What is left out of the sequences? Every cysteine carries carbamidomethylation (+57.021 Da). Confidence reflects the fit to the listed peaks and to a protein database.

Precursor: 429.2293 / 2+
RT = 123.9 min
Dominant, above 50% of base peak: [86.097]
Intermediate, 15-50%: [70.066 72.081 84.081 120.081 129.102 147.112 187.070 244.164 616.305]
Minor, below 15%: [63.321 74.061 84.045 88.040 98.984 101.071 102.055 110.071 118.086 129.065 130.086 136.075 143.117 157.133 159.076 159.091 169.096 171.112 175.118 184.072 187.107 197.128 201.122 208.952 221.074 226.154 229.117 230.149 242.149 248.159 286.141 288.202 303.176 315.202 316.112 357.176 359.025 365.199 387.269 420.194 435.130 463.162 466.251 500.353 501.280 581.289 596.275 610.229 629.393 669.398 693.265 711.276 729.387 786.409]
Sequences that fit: {"AGIDWAPK": "confident"}
Modifications: none
Formula: C40H60N10O11
Precursor mass error: -0.3 ppm
Matched intensity: 57%
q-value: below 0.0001
Peak assignments: y1 (147.112) | y2 (244.164) | y3 (315.202) | y4 (501.280) | y5 (616.305) | y6 (729.387) | y6 2+ (365.199) | y7 (786.409) | b2 (129.065) | b3 (242.149) | b4 (357.176) | y1-H2O (129.102) | y1-NH3 (130.086) | y2-H2O (226.154) | b6-H2O (596.275) | a2 (101.071) | internal GI-CO (143.117) | internal AP (169.096) | internal GI (171.112) | internal ID-CO (201.122) | internal ID (229.117) | internal GID (286.141) | Imm-P (70.066) | Imm-K-NH3 (84.081) | Imm-L/I (86.097) | Imm-D (88.040) | Imm-W (159.091)

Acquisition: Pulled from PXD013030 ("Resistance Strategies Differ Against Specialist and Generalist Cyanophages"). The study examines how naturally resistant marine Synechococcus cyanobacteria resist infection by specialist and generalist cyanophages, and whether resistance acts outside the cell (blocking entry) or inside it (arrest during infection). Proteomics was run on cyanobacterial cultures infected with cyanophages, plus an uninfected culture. Recorded for this sample: organism: Synechococcus; treatment: cyanophage infection. Proteolysis was carried out with trypsin. Measured on Q Exactive (HCD).